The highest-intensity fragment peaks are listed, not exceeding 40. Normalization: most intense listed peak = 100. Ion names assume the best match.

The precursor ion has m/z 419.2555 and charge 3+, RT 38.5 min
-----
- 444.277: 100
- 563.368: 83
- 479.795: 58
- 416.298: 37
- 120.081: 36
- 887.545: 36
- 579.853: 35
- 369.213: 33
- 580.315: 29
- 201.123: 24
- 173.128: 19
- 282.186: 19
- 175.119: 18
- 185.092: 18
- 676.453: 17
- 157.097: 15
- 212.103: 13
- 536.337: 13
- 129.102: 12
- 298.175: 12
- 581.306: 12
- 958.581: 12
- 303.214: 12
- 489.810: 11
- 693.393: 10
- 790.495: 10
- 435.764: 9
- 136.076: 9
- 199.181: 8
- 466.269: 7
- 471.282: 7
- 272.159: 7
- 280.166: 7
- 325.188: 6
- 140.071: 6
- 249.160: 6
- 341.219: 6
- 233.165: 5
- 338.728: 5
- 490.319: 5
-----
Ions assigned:
175.119,y1 +R
303.214,y2 +K
416.298,y3 +L
563.368,y4 +F
282.186,y4(2+)
676.453,y5 +I
338.728,y5(2+)
790.495,y6 +N
887.545,y7 +P
444.277,y7(2+)
958.581,y8 +A
479.795,y8(2+)
536.337,y9(2+) +I
579.853,y10(2+) +S
185.092,b2 +PS
298.175,b3 +I
369.213,b4 +A
466.269,b5 +P
580.315,b6 +N
693.393,b7 +I
435.764,y7-NH3(2+)
471.282,y8-NH3(2+)
280.166,b3-H2O
157.097,a2
341.219,a4
173.128,internal SI-CO
201.123,internal SI
212.103,internal PN
272.159,internal SIA
325.188,internal PNI
120.081,imm. F
Call: PSIAPNIFLKR
How sure: 0.99
Elemental formula: C59H98N16O14
Calculated monoisotopic mass: 1254.7448 Da
Mass error: -0.1 ppm
Precursor neutral mass: 1254.745 Da

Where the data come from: Conditions of this sample: run type: standard. The method of fragmentation was HCD. Source: synthetic peptides.